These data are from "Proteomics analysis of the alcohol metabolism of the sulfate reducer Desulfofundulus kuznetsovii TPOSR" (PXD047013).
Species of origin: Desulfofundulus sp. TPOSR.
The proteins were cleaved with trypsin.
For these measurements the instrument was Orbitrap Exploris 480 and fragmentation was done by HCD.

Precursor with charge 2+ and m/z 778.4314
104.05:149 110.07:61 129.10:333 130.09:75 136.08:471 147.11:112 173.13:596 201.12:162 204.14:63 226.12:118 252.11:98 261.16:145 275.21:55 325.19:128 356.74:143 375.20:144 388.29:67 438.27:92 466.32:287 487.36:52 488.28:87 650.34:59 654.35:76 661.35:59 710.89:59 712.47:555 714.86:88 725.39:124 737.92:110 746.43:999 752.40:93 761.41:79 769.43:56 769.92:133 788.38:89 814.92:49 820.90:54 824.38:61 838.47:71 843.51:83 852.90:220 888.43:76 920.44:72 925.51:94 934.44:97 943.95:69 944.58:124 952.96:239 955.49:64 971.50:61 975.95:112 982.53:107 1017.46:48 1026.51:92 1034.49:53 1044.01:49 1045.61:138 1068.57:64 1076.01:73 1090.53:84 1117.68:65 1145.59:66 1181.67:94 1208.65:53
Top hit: RLPVPM[+15.9949]MNILNGGK 0.55; RLPVPMM[+15.9949]NILNGGK 0.45
The doubt is over which residue is modified.
Precursor neutral mass: 1554.848 Da
Marked peaks (first sequence):
imm. M	104.05
y1-H2O	129.10
y1-NH3	130.09
y1	147.11
y2	204.14
y3	261.16
y4	375.20
b4	466.32
y5	488.28
precursor-CH4SO^2	746.43
precursor-H2O^2	769.43
precursor-NH3^2	769.92
b8	955.49
b9	1068.57
b10	1181.67
Further peaks fit a co-eluting peptide: SLGPFEPHRLHLDEM[+15.9949]EYTTMPQVLKK (4+), giving b2 201.12, y2 275.21, y3 388.29, y4 487.36, y6 712.47, y7 843.51, y9 1045.61